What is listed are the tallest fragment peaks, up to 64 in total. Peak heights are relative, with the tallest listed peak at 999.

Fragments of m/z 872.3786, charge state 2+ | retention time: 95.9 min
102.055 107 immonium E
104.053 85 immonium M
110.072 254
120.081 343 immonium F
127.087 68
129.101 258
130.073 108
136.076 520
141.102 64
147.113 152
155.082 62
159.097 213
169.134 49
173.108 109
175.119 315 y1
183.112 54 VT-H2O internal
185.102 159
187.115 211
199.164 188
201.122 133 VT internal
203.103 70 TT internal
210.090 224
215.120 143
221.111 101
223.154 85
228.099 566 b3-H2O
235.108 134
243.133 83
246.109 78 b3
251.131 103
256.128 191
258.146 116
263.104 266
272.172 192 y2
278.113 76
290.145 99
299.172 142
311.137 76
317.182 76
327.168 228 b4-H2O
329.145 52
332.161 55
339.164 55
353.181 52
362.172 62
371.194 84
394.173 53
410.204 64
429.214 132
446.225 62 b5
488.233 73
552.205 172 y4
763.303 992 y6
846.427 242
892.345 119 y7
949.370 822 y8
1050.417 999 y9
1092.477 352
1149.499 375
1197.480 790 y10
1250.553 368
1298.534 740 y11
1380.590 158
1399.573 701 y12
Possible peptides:
#1 ASSVTTFTGEPNMC[Methylthio]PR [0.99]
Modified residues: methylthio (MMTS) blocking on C14 | Formula: C71H114N20O25S3 | Monoisotopic mass: 1742.7426 Da | Error: +0.0 ppm | Matched intensity: 54% | Backbone bonds with an ion: 11 of 15 | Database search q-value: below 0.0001 | Source protein: Cysteine-rich protein 2 (CRIP2, A0A8V0YI95) | Residues: 145-160 | Species: Gallus gallus | Residues whose order the peaks leave open: A1-S3, P11-N12, M13-C14

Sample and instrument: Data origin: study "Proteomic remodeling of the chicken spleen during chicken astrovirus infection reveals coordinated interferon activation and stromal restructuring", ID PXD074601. The sample is from Gallus gallus. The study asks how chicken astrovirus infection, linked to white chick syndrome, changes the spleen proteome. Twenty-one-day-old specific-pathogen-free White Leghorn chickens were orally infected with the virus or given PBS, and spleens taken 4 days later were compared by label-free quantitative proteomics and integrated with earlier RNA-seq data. Conditions of this sample: strain: specific-pathogen-free White Leghorn; material: spleen; time: 4 days post-infection. Digestion was done with trypsin. Acquisition was done on Q Exactive.